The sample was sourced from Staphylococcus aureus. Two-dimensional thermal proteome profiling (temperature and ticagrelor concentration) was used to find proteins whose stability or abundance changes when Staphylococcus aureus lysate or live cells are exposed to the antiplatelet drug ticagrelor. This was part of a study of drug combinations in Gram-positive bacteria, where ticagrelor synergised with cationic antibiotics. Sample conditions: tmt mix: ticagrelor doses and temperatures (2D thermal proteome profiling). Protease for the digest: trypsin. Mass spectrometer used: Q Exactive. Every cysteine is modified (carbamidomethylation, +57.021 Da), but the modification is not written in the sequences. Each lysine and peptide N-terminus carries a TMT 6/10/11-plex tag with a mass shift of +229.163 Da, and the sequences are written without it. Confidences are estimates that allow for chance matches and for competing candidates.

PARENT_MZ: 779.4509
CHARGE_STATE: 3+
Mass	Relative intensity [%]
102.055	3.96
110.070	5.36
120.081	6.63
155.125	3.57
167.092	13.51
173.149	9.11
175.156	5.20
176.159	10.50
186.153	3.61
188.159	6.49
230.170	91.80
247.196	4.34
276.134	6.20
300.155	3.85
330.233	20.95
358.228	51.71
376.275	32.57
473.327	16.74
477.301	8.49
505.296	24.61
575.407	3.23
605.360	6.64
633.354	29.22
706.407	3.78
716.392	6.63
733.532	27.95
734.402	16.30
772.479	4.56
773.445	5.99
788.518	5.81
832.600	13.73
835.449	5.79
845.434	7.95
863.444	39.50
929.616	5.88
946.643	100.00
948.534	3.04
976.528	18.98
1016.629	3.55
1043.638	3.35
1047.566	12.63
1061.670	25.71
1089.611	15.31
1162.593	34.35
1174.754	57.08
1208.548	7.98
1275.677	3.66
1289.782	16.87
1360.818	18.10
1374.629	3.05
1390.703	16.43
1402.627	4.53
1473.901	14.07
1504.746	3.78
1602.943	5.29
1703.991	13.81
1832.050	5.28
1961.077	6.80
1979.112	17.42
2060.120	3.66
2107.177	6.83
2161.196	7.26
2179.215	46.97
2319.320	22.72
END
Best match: QFQTELADIDNVKK, probability 0.99
Modified residues: only the fixed ones | Matched intensity: 79% | Backbone bonds with an ion: 13 of 13 | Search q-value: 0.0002 | Measured neutral mass: 2335.331 Da | Order not shown by the fragments: none
Annotation:
y1 376.28
y2 733.53
y3 832.60
y4 946.64
y5 1061.67
y6 1174.75
y7 1289.78
y8 1360.82
y9 1473.90
y10 1602.94
y11 1703.99
y12 1832.05
y13 1979.11
b1 358.23
b2 505.30
b3 633.35
b4 734.40
b5 863.44
b6 976.53
b7 1047.57
b8 1162.59
b9 1275.68
b10 1390.70
b11 1504.75
b13 1961.08
y4-17 929.62
b4-18 716.39
b5-18 845.43
a1 330.23
a2 477.30
a3 605.36
a4 706.41
a5 835.45
a6 948.53
parent-18(3+) 773.45
int(FQ) 276.13
int(LAD) 300.16
immonium E 102.06
immonium F 120.08
tag ion 230.17